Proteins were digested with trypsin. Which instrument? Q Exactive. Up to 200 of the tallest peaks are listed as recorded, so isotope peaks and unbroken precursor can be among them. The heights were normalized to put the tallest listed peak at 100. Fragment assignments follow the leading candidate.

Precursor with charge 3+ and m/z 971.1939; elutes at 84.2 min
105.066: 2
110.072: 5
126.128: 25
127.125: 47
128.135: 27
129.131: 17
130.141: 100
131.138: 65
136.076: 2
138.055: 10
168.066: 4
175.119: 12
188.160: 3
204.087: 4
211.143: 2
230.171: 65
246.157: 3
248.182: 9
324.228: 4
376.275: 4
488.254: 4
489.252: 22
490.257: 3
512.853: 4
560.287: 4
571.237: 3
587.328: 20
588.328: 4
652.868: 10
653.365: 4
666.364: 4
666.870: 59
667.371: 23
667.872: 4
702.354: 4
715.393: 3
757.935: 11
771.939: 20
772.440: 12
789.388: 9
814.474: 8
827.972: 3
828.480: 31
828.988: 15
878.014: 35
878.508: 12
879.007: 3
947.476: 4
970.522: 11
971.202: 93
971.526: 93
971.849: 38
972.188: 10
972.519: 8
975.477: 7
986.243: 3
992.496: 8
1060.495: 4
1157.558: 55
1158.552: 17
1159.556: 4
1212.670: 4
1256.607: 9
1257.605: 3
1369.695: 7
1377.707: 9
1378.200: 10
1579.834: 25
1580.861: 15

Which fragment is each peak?
175.119 (y1+); 246.157 (y2+); 488.254 (y4+); 587.328 (y5+); 702.354 (y6+); 1060.495 (y10+); 1157.558 (y11+); 1256.607 (y12+); 1369.695 (y13+); 1579.834 (y15+); 489.252 (b3+); 560.287 (b4+); 789.388 (b6+); 975.477 (b7+); 666.870 (b8++); 715.393 (b9++); 771.939 (b10++); 828.480 (b11++); 878.014 (b12++); 1212.670 (b19++); 947.476 (a7+); 211.143 (int. PL); 324.228 (int. PLL); 571.237 (int. PASAED); 230.171 (tag ion); 126.128 (reporter ion); 127.125 (reporter ion); 128.135 (reporter ion); 129.131 (reporter ion); 130.141 (reporter ion); 131.138 (reporter ion); 490.257 (b3+ 13C); 588.328 (y5+ 13C); 667.371 (b8++ 13C); 667.872 (b8++ 13C2); 772.440 (b10++ 13C); 828.988 (b11++ 13C); 878.508 (b12++ 13C); 879.007 (b12++ 13C2); 1158.552 (y11+ 13C); 1159.556 (y11+ 13C2); 1257.605 (y12+ 13C)

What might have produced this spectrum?
(tmt)-SGDATQWK(tmt)PLLVPASAEDVNQAR (confidence 0.99)

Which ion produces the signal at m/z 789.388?
m/z 789.388, ion b6+, the first 6 residues (SGDATQ), charge 1+.

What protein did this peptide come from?
Inter-alpha-trypsin inhibitor heavy chain 4 (ITIH4, A0ABI7XZM6), residues 370 to 392.